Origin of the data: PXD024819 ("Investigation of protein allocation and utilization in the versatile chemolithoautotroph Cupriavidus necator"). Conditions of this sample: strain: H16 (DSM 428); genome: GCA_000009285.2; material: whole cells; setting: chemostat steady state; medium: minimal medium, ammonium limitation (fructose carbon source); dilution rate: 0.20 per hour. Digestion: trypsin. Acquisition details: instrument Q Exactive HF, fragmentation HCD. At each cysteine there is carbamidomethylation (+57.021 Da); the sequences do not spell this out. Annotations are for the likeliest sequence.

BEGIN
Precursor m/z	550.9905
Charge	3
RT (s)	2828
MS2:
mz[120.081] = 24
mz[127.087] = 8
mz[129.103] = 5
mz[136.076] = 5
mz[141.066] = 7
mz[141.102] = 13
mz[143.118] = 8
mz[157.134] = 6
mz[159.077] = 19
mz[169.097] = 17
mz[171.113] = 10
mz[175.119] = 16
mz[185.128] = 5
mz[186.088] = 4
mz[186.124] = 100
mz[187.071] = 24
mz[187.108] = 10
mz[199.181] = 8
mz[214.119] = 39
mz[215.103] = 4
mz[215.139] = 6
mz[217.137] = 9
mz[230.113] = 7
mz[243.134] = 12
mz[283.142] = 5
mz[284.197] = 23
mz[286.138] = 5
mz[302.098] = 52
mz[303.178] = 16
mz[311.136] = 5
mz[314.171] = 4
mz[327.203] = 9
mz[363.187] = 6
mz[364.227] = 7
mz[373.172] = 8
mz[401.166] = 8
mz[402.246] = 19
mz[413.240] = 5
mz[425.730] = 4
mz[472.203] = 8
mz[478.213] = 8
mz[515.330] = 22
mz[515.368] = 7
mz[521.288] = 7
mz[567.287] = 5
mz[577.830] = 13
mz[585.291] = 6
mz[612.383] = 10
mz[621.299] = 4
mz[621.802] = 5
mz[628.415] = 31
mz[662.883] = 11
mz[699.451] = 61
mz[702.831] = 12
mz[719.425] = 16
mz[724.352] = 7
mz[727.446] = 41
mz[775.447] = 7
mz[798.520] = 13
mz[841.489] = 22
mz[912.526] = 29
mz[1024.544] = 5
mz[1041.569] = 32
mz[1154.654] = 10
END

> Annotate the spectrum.
175.119 (y1); 515.368 (y4); 727.446 (y6); 364.227 (y6^2+); 841.489 (y7); 912.526 (y8); 1041.569 (y9); 521.288 (y9^2+); 1154.654 (y10); 577.830 (y10^2+); 662.883 (y12^2+); 719.425 (y13^2+); 214.119 (b2); 327.203 (b3); 612.383 (y5-H2O); 1024.544 (y9-NH3); 186.124 (a2); 143.118 (int LG-CO); 171.113 (int LG); 186.088 (int AN); 215.139 (int IE-CO); 243.134 (int IE); 283.142 (int ANP); 284.197 (int LGL); 314.171 (int IEA); 413.240 (int GLIE)

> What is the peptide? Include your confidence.
NVLGLIEANPDLVKR
Match probability: 99%
Lower-ranked matches: n/a